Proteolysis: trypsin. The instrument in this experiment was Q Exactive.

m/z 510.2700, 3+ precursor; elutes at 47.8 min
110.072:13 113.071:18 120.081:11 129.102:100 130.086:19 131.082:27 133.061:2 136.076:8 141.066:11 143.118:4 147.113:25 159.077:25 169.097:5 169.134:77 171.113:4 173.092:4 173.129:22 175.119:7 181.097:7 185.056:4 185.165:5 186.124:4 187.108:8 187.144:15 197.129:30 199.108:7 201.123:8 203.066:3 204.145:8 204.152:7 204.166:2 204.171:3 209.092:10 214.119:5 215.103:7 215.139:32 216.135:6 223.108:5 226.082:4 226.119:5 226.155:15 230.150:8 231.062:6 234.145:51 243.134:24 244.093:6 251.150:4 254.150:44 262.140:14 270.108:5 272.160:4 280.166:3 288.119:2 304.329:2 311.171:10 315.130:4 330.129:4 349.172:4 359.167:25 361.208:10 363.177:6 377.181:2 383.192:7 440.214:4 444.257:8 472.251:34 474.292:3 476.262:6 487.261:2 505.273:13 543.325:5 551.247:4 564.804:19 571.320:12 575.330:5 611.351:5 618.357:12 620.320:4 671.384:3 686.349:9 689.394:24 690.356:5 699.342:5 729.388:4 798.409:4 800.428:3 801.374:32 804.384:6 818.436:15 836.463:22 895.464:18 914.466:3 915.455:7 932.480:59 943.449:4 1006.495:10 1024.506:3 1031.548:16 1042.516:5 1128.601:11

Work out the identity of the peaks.
y1 +K	147.11
y2 +S	234.15
y3 +D	349.17
y4 +R	505.27
y5 +I	618.36
y6 +A	689.39
y7 +E	818.44
y8 +N	932.48
y9 +V	1031.55
y10 +P	1128.60
y10²⁺	564.80
b2 +GT	159.08
b3 +I	272.16
y1-H2O	129.10
y1-NH3	130.09
y2-H2O	216.14
y4-H2O	487.26
y6-H2O	671.38
y7-H2O	800.43
y8-H2O	914.47
y8-NH3	915.46
y11-H2O²⁺	620.32
b2-H2O	141.07
b3-H2O	254.15
b4-H2O	383.19
a2	131.08
int. PVN	311.17
int. NEA	315.13
int. EPVN	440.21

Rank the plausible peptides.
GTIEPVNEAIRDSK [0.99]
Probable co-eluting peptide: SRDIVDDVATKPQHIVDK, 4+, precursor 509.77. Ions: y2 262.14, b3 359.17, y3 361.21, b4 472.25, y4 474.29, b5 571.32, y5 611.35, b6 686.35, b7 801.37, y7 836.46